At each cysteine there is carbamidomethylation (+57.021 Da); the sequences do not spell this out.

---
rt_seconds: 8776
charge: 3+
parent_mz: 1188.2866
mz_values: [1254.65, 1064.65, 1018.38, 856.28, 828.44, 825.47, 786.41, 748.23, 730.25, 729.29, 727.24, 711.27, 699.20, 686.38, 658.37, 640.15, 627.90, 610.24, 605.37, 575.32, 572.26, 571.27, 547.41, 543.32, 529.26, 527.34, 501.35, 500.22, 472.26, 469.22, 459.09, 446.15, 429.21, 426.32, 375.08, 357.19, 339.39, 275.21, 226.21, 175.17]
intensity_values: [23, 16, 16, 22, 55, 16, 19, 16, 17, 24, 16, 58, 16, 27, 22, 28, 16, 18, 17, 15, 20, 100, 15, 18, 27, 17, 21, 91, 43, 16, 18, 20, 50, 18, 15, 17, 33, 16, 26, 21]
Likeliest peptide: (-17.03)-QYGPAASAVILPQLTSQNVTFDDVHAAVGAGVQVR (0.90)
PTMs: cyclisation to pyroglutamate on the N-terminus
Chemical formula: C158H248N44O50
Precursor error: +4.6 ppm
Share of listed intensity explained: 55%
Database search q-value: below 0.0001
Neutral mass: 3561.838 Da
Residues whose order the peaks leave open: Q1-Y2, G3-P4, I10-V24, H25-V28, G29-G31, V32-V34
Peak assignments: [(175.17, "y1"), (275.21, "b2"), (429.21, "b4"), (472.26, "a5"), (500.22, "b5"), (501.35, "y4"), (543.32, "a6"), (571.27, "b6"), (572.26, "b6 M+1"), (658.37, "b7"), (686.38, "y7"), (711.27, "b8-H2O"), (729.29, "b8"), (828.44, "b9"), (1064.65, "y11")]

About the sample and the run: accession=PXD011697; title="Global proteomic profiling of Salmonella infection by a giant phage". Biological source: Salmonella phage SPN3US. Sample details: material: cells; medium: M9CA medium with glucose. Protease for the digest: trypsin. Spectra were acquired on Orbitrap Fusion Lumos. Low-resolution MS/MS; allow 0.5 m/z on fragment masses.